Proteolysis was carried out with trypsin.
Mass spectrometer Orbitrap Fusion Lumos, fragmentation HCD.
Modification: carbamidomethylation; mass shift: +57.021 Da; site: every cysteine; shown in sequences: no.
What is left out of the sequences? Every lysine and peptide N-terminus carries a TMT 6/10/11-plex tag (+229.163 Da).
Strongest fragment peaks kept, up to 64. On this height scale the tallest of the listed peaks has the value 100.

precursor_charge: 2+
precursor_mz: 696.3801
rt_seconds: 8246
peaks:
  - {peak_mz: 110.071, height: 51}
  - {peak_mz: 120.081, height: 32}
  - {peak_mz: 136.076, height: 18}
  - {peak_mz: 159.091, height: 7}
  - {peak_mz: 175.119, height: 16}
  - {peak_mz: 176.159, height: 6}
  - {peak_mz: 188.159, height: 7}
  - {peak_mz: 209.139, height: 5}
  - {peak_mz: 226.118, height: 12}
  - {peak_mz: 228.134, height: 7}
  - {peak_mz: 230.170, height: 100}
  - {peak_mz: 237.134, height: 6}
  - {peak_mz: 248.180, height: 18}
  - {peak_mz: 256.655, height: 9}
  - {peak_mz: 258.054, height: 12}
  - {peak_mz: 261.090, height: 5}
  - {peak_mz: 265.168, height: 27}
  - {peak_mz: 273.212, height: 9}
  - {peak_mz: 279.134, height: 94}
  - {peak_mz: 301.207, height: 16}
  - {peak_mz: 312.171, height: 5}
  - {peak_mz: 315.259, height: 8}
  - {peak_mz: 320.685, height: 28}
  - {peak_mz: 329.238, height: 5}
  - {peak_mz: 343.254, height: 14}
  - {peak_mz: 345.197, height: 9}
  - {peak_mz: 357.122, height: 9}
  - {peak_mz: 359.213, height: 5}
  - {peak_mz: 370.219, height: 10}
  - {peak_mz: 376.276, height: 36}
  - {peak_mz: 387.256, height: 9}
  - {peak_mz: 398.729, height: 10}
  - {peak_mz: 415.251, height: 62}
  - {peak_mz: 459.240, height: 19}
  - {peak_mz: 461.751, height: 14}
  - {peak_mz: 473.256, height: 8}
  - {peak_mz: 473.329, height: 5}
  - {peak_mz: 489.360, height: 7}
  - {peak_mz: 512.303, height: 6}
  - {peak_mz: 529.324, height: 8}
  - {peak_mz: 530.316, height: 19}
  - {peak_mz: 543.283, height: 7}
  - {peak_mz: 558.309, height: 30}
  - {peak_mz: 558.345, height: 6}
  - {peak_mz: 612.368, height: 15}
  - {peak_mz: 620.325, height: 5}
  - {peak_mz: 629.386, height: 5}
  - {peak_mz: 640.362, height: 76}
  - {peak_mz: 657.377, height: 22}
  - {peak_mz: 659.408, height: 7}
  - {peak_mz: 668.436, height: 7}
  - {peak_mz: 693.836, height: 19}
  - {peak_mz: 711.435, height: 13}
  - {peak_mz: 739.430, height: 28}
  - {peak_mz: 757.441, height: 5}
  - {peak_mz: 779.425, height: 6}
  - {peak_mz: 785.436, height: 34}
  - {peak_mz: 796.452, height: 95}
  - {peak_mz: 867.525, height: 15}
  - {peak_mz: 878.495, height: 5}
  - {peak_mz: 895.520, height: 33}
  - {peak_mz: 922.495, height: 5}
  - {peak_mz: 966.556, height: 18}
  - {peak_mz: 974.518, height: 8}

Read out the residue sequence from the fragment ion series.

The 2+ precursor at m/z 696.3801 corresponds to a neutral mass of 1390.746 Da.

b ladder as read from the N-terminus, with a proton (1.007) as the base:
b1 301.207: +300.200 = A with the terminal +229.16
b2 415.251: +114.044 = N
b3 512.303: +97.052 = P
b4 640.362: +128.059 = Q
b5 739.430: +99.068 = V
b6 796.452: +57.022 = G
b7 895.520: +99.068 = V
b8 966.556: +71.036 = A
MH+ minus water minus the last b ion: 407.19 = an unassigned stretch

What the steps support is ANPQVGVA[gap 407.19]; they leave the rest open.

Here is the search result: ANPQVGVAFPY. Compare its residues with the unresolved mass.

407.19 = FPY (calculated 407.185)
Its calculated mass is 1390.745 Da, and the precursor gives 1390.746.

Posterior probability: 99%
Interpreted peaks: cleaved tag = 230.170, b6 = 796.452, y2 = 279.134, b4 = 640.362, b2 = 415.251, b7 = 895.520, immonium F = 120.081, b5 = 739.430, b8 = 966.556, immonium Y = 136.076, b1 = 301.207, a7 = 867.525, a4 = 612.368, a5 = 711.435, int. PQ = 226.118, a1 = 273.212, a2 = 387.256, int. QV = 228.134, b6-NH3 = 779.425, b3 = 512.303, b7-NH3 = 878.495